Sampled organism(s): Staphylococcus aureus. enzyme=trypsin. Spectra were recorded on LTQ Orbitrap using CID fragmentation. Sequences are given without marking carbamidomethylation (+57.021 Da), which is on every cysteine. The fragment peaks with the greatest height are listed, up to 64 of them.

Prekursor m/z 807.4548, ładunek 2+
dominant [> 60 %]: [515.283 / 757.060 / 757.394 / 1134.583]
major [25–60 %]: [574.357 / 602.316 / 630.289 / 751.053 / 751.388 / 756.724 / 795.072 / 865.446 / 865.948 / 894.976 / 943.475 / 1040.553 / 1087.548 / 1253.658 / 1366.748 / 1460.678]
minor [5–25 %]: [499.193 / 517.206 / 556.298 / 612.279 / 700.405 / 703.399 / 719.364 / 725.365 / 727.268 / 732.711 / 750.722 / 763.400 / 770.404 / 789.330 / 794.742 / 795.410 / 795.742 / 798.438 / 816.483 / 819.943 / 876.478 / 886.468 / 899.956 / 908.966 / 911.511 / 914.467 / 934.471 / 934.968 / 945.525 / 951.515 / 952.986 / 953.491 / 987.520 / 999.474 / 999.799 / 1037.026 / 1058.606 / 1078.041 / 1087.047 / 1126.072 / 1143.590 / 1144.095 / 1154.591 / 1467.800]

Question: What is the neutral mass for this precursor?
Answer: Mass (neutral) 1612.895 Da, computed as (m/z − 1.00728) × 2.

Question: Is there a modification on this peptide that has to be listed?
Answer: No, nothing to report.

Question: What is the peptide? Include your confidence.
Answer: DVIDILELENVITK
Assignment confidence: 0.99

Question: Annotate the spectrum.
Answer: [(556.298, "b5"), (574.357, "y5"), (700.405, "y12++"), (703.399, "y6"), (816.483, "y7"), (911.511, "b8"), (945.525, "y8"), (1040.553, "b9"), (1058.606, "y9"), (1154.591, "b10"), (1253.658, "b11"), (1366.748, "b12"), (1467.800, "b13")]

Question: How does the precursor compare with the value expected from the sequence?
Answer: Calc. m/z 807.4535, error +1.7 ppm.

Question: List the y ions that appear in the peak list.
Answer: y5, y6, y7, y8, y9 and y12.